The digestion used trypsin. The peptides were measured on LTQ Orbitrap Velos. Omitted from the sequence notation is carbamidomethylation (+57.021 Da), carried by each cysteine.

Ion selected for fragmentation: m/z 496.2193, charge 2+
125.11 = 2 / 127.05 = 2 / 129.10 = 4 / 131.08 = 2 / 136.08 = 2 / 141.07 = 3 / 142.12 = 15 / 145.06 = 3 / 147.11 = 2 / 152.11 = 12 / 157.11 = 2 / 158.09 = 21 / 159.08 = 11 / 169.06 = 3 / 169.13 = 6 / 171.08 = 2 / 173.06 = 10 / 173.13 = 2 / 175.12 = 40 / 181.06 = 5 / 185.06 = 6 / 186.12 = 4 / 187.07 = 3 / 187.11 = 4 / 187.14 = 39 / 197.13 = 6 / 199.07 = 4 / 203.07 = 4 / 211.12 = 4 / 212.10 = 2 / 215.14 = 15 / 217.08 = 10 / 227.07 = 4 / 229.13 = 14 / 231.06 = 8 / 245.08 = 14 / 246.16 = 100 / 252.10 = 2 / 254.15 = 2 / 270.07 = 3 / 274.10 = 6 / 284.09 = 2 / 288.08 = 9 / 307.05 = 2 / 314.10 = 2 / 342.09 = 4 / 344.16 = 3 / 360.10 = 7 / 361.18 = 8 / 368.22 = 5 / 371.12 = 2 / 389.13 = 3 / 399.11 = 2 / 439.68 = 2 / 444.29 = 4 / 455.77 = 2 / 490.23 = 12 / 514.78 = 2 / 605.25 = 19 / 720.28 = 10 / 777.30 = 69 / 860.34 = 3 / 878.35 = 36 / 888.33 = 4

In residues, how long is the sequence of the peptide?
Number of residues: 9.

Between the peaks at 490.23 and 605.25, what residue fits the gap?
The interval measures 115.02 and matches aspartate (D), residue mass 115.03.

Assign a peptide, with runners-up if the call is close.
LTGDDEDAR
Conf.: 0.99
Not ruled out: none

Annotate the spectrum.
TG-CO internal (131.08); TG-H2O internal (141.07); GD-CO internal (145.06); y1-H2O (157.11); y1-NH3 (158.09); TG internal (159.08); GD internal (173.06); y1 (175.12); DA internal (187.07); a2 (187.14); b2-H2O (197.13); DD-CO internal (203.07); b2 (215.14); DE-CO internal (217.08); DE-H2O internal (227.07); y2-NH3 (229.13); DD internal (231.06); DE internal (245.08); y2 (246.16); b3-H2O (254.15); TGD internal (274.10); GDD internal (288.08); DDE-H2O internal (342.09); y3-NH3 (344.16); DDE internal (360.10); y3 (361.18); TGDD internal (389.13); y8(2+) (439.68); y4 (490.23); y5 (605.25); y6 (720.28); y7 (777.30); y8-H2O (860.34); y8 (878.35)

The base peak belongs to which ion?
At m/z 246.16 the ion is y2, which denotes the last 2 residues (AR), charge 1+.

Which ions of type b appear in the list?
b2.

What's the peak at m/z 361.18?
You are looking at y3 at m/z 361.18, which corresponds to the last 3 residues (DAR), charge 1+.